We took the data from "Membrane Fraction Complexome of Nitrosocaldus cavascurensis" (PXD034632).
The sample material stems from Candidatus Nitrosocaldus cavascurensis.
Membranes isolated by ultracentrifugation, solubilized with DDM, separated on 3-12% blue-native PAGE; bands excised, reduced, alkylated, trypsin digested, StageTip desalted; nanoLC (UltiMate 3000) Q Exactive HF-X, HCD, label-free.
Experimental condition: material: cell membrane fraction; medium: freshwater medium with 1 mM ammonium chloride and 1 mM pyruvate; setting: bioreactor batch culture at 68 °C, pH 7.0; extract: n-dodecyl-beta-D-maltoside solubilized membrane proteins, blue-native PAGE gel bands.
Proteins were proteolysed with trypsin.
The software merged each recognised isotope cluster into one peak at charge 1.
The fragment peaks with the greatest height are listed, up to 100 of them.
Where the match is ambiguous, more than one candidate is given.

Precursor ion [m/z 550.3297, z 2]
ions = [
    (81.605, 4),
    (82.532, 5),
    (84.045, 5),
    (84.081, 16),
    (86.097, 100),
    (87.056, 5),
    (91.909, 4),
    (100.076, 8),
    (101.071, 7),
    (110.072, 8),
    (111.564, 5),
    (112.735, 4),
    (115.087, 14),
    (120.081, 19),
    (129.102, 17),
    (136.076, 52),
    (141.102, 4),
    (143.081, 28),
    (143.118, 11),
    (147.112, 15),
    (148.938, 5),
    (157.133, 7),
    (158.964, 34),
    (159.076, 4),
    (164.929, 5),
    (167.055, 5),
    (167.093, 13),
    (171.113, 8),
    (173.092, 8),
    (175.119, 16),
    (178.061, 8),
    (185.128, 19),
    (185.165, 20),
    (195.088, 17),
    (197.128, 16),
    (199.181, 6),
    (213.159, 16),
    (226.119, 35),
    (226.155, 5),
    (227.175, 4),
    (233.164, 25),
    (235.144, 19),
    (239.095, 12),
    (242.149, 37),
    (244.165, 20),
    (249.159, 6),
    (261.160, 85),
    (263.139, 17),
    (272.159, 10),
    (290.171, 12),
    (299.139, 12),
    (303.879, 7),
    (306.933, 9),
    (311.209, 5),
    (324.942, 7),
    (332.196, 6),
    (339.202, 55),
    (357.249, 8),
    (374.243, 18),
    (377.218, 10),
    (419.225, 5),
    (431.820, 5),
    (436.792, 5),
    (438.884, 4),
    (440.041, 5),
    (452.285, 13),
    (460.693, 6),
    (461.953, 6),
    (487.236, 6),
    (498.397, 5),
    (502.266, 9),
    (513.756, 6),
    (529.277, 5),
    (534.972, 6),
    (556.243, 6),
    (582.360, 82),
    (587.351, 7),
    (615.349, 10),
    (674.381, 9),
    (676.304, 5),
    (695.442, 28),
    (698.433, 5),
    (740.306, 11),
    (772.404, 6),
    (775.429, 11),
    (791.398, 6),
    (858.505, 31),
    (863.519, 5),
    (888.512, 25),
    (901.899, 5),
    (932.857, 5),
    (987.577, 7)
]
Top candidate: AAVYLPQIPK
Certainty: very strong, 99%
Runners-up: none close
Mods: none
Mass error: +1.0 ppm
Matched intensity: 43%
Cleavages seen: 8 of 9
Protein match: Protein translocase subunit SecY (secY, A0A2K5AP63)
Location: 16-25
Taxon: Candidatus Nitrosocaldus
Stretches of unproven order: none
Matched peaks:
86.097	imm. L/I
582.360	y5
339.202	int. LPQ
136.076	imm. Y
242.149	b3
858.505	y7
695.442	y6
143.081	b2
244.165	y2
129.102	y1-H2O
84.081	imm. K-NH3
147.112	y1
115.087	a2
452.285	int. LPQI
615.349	b6
502.266	int. YLPQ
357.249	y3
587.351	a6
101.071	imm. Q
226.155	y2-H2O
84.045	imm. Q-NH3